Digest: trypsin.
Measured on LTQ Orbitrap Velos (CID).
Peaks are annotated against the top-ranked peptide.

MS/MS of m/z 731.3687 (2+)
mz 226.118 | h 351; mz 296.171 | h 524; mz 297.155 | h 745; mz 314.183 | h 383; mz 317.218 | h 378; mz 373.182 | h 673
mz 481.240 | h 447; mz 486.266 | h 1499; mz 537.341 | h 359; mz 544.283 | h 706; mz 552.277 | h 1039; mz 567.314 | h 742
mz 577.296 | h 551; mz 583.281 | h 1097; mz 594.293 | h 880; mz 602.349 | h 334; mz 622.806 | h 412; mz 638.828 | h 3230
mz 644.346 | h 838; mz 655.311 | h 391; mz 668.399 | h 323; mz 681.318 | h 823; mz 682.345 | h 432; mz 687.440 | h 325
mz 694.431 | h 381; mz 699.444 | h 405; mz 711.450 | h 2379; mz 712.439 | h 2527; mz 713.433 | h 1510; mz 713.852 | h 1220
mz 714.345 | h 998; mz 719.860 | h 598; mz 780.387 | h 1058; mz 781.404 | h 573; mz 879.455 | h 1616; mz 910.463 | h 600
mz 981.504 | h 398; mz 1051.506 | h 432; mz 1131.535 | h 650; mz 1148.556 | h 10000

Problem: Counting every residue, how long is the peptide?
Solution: The peptide has 14 residues.

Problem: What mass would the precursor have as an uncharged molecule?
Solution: 1460.723 Da, where the mass equals 2 times (m/z − 1.00728).

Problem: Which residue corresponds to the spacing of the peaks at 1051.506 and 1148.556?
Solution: The gap equals 97.050 and corresponds to proline (P), which has a residue mass of 97.053.

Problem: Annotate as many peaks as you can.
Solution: y4 at 481.240, y5 +A at 552.277, y6 +Q[Deamidated] at 681.318, y7 +V at 780.387, y8 +V at 879.455, y10 +GD at 1051.506, y11 +P at 1148.556, y12^2 +K at 638.828, b3 +ANK at 314.183, b6 +PGD at 583.281, b7 +V at 682.345, b9 +VQ[Deamidated] at 910.463, b10 +A at 981.504, y11-NH3 at 1131.535, b3-H2O at 296.171, b3-NH3 at 297.155

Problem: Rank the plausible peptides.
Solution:
1. ANKPGDVVQ[Deamidated]AYNGK [99%]